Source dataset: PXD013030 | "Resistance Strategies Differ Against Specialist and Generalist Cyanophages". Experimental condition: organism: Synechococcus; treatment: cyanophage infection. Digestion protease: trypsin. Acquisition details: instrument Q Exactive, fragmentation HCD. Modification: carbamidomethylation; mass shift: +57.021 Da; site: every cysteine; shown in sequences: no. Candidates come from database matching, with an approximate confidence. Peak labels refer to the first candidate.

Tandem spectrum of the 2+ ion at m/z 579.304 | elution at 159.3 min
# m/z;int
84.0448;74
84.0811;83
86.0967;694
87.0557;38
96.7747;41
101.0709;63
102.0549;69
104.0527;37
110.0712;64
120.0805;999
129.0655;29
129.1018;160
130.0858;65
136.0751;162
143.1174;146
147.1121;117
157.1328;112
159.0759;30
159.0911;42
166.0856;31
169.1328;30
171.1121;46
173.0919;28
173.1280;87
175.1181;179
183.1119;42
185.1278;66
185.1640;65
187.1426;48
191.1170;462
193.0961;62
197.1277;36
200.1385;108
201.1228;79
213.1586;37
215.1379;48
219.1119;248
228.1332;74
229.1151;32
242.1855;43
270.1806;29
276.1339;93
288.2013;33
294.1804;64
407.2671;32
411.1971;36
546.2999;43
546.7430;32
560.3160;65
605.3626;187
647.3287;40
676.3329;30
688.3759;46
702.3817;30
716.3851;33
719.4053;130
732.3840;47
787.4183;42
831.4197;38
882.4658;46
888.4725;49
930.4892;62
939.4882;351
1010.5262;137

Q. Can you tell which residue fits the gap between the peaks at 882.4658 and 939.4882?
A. That is a gap of 57.0224, so it matches glycine (G) (residue mass 57.0215).

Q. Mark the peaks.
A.
  147.1121 y1
  294.1804 y2
  407.2671 y3
  605.3626 y5
  719.4053 y6
  882.4658 y7
  939.4882 y8
  1010.5262 y9
  219.1119 b2
  276.1339 b3
  129.1018 y1-H2O
  130.0858 y1-NH3
  702.3817 y6-NH3
  191.1170 a2
  101.0709 internal AG-CO
  129.0655 internal AG
  187.1426 internal TL-CO
  197.1277 internal TL-H2O
  215.1379 internal TL
  84.0811 K-NH3 immonium
  86.0967 L/I immonium
  87.0557 N immonium
  120.0805 F immonium
  136.0751 Y immonium

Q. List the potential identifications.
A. FAGYNPTLFK (99%)

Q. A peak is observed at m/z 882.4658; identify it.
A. m/z 882.4658: y7, the last 7 residues (YNPTLFK), charge 1+.